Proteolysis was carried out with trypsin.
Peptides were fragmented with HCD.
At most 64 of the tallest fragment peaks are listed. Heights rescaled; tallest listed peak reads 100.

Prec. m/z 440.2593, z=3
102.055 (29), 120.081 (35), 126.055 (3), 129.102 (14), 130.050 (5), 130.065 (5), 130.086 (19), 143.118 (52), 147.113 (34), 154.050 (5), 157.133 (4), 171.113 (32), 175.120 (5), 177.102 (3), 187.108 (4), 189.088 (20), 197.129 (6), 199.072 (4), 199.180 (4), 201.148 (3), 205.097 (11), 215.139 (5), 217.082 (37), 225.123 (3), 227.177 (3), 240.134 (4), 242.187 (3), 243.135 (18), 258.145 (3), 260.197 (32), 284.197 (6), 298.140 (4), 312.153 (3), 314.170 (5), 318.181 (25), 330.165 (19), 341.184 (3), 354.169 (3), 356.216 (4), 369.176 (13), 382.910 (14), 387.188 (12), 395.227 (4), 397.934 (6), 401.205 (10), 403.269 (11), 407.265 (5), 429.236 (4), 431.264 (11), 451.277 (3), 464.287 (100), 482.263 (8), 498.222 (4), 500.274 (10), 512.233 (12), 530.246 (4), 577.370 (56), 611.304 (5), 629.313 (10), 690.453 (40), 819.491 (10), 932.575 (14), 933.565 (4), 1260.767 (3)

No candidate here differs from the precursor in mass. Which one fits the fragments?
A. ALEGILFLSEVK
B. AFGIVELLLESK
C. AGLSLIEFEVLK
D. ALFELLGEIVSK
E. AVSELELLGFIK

Answer: E

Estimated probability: 0.99
Assignments: 464.287 is y4 | 577.370 is y5 | 143.118 is a2 | 690.453 is y6 | 217.082 is internal-SE | 120.081 is imm. F | 147.113 is y1 | 260.197 is y2 | 171.113 is b2 | 102.055 is imm. E | 318.181 is internal-LGF | 189.088 is internal-SE-CO | 330.165 is internal-SEL | 130.086 is y1-NH3 | 243.135 is internal-EL | 932.575 is y8 | 129.102 is y1-H2O | 369.176 is b4-H2O | 387.188 is b4 | 205.097 is internal-GF | 431.264 is internal-LLGF | 629.313 is b6 | 500.274 is b5 | 819.491 is y7 | 482.263 is b5-H2O | 284.197 is internal-LLG | 611.304 is b6-H2O | 407.265 is y3 | 215.139 is internal-EL-CO | 199.180 is internal-LL-CO | 356.216 is internal-LEL | 240.134 is b3-H2O | 187.108 is internal-VS | 429.236 is internal-VSEL | 199.072 is internal-SE-H2O | 258.145 is b3 | 242.187 is y2-H2O | 225.123 is internal-EL-H2O | 177.102 is internal-GF-CO | 312.153 is internal-SEL-H2O | 227.177 is internal-LL